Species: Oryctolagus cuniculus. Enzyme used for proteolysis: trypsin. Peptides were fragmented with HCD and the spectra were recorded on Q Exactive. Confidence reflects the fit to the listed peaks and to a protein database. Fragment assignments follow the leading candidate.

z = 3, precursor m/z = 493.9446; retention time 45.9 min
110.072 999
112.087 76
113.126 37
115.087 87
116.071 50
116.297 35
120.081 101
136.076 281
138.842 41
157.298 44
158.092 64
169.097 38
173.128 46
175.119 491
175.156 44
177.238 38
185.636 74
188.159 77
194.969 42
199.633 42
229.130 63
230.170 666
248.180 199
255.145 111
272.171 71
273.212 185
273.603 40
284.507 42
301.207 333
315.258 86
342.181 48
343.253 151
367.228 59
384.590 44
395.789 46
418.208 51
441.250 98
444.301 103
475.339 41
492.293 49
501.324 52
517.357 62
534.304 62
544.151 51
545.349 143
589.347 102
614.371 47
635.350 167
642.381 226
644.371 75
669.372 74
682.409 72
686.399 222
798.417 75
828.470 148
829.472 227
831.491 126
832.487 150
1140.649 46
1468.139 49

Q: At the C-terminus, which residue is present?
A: Arginine [R].

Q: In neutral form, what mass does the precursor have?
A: Take the m/z, subtract 1.00728, multiply what remains by 3, and you get 1478.812 Da.

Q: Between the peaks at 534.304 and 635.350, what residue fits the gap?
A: Gap of 101.046 observed, consistent with residue mass 101.048 for threonine (T).

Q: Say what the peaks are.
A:
175.119: y1 +R
272.171: y2 +P
534.304: y4 +VY
635.350: y5 +T
798.417: y6 +Y
343.253: b1 +[TMT6plex]-I
444.301: b2 +T
545.349: b3 +T
682.409: b4 +H
158.092: y1-17
255.145: y2-17
418.208: y3-17
315.258: a1
517.357: a3
110.072: imm. H
112.087: imm. R-17
136.076: imm. Y
230.170: whole tag

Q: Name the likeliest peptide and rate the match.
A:
  [TMT6plex]-ITTHYTVYPR	99%

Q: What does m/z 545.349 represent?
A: You are looking at b3 at m/z 545.349, which corresponds to the first 3 residues (ITT), charge 1+.

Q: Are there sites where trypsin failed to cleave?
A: No missed sites.

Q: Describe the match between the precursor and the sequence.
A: Compared with the calculated m/z (493.9434), the error amounts to +2.4 ppm.